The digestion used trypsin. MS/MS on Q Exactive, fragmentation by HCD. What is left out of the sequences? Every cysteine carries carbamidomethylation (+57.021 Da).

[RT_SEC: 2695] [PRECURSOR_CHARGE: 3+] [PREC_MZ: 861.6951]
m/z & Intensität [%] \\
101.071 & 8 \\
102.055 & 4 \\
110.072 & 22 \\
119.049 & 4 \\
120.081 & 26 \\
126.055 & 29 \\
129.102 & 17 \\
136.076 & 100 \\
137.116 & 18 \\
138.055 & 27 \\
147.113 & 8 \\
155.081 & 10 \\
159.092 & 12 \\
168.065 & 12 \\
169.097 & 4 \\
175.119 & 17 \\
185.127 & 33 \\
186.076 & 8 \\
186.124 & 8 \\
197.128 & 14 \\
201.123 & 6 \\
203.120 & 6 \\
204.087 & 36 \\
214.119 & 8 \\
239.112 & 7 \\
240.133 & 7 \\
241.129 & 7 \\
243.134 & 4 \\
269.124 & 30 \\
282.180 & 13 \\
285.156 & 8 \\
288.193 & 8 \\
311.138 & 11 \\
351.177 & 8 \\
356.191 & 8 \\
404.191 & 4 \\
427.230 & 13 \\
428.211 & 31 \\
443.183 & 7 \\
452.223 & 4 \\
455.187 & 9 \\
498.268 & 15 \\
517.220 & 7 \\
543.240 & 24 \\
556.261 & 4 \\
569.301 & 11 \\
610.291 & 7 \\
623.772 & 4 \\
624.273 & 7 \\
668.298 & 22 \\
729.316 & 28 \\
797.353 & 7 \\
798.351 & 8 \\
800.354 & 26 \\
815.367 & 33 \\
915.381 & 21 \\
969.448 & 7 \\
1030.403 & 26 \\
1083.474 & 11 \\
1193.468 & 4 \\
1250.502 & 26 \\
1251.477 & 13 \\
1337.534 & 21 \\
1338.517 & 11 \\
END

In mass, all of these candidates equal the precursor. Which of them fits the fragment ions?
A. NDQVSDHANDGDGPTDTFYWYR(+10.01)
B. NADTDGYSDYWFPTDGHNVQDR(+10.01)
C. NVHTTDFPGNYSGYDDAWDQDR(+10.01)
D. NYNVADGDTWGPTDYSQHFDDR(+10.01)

C: NVHTTDFPGNYSGYDDAWDQDR(+10.01). b and y ions with a match: 1 for A, 2 for B, 18 for C and 2 for D.

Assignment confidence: 0.99
Identified fragments: 136.076 [imm(Y)] | 815.367 [b7+] | 185.127 [y1+] | 428.211 [y3+] | 269.124 [int(PGN)] | 729.316 [y5+] | 800.354 [y6+] | 120.081 [imm(F)] | 1250.502 [y10+] | 1030.403 [y8+] | 543.240 [y4+] | 668.298 [b6+] | 110.072 [imm(H)] | 915.381 [y7+] | 1337.534 [y11+] | 159.092 [imm(W)] | 1083.474 [b10+] | 155.081 [int(PG)] | 455.187 [int(HTTD)] | 186.124 [a2+] | 351.177 [b3+] | 214.119 [b2+] | 101.071 [imm(Q)] | 798.351 [b7-NH3+] | 969.448 [b9+] | 239.112 [int(HT)] | 797.353 [b7-H2O+] | 452.223 [b4+] | 1193.468 [y9+] | 623.772 [b11++]